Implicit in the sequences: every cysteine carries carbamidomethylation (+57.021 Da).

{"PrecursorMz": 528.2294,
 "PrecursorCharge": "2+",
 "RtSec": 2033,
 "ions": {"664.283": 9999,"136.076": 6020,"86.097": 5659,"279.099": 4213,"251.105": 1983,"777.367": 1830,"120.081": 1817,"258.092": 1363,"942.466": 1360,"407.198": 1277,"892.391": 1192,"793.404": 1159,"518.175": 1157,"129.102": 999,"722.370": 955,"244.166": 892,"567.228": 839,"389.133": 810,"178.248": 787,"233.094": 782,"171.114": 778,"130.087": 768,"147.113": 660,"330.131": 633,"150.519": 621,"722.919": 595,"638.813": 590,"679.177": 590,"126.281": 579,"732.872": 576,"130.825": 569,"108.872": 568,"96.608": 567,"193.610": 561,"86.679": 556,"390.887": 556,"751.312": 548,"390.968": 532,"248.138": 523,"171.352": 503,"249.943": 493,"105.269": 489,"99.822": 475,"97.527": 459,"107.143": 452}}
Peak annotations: {"147.11": "y1+ +K", "407.20": "y3+ +ME", "567.23": "y4+ +C", "664.28": "y5+ +P", "777.37": "y6+ +I", "892.39": "y7+ +D", "279.10": "b2+ +YD", "129.10": "y1-H2O+", "130.09": "y1-NH3+", "251.11": "a2+", "258.09": "internal PC", "389.13": "internal PCM", "518.18": "internal PCME", "86.10": "imm. L/I", "136.08": "imm. Y"}
Peptide candidates:
1. YDIPCMEK	99%
Monoisotopic mass: 1054.4464 Da
Mass error: -2.0 ppm
Observed mass: 1054.444 Da

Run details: Taxonomy: Prevotella intermedia ATCC 25611 = DSM 20706. Recorded for this sample: strain: ATCC 25611. Digestion was done with trypsin. Acquisition instrument: Orbitrap Fusion Lumos.